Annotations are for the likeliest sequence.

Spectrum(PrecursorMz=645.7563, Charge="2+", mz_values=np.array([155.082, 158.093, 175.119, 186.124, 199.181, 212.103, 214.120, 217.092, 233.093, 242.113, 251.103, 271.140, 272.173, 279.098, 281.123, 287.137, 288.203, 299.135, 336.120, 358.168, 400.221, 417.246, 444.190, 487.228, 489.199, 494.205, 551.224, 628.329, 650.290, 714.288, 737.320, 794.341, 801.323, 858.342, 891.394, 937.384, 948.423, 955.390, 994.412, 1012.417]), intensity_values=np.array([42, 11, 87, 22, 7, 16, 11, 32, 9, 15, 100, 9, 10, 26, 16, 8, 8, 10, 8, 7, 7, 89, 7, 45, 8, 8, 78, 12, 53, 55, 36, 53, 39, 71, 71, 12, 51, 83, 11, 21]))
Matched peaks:
| m/z | ion |
|---|---|
| 175.119 | y(1) |
| 494.205 | y(4) |
| 551.224 | y(5) |
| 714.288 | y(6) |
| 801.323 | y(7) |
| 858.342 | y(8) |
| 955.390 | y(9) |
| 1012.417 | y(10) |
| 279.098 | b(2) |
| 336.120 | b(3) |
| 158.093 | y(1)-NH3 |
| 487.228 | y(5)-CH4SO |
| 650.290 | y(6)-CH4SO |
| 737.320 | y(7)-CH4SO |
| 794.341 | y(8)-CH4SO |
| 891.394 | y(9)-CH4SO |
| 937.384 | y(9)-H2O |
| 948.423 | y(10)-CH4SO |
| 994.412 | y(10)-H2O |
| 251.103 | a(2) |
| 155.082 | int. GP |
| 212.103 | int. GPG |
| 242.113 | int. PGS |
| 299.135 | int. GPGS |
Match: DYGPGSYGGM(ox)DR
Match confidence: almost certain
Calculated mass: 1289.4983 Da
Precursor mass error: -0.2 ppm
From protein: DBIRD complex subunit ZNF326 (ZNF326, Q5BKZ1)
Protein positions: 25-36
Precursor neutral mass: 1289.498 Da
Residues the ladder does not order: D1-Y2, G9-D11

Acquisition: organism=Homo sapiens. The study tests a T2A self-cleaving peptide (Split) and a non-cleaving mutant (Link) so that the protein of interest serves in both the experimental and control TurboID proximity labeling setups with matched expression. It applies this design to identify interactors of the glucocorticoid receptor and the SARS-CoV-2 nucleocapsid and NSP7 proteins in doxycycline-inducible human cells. Digestion was done with trypsin. Spectra were acquired on Q Exactive HF. Where isotope peaks gave a fragment's charge, it was converted to its singly charged m/z.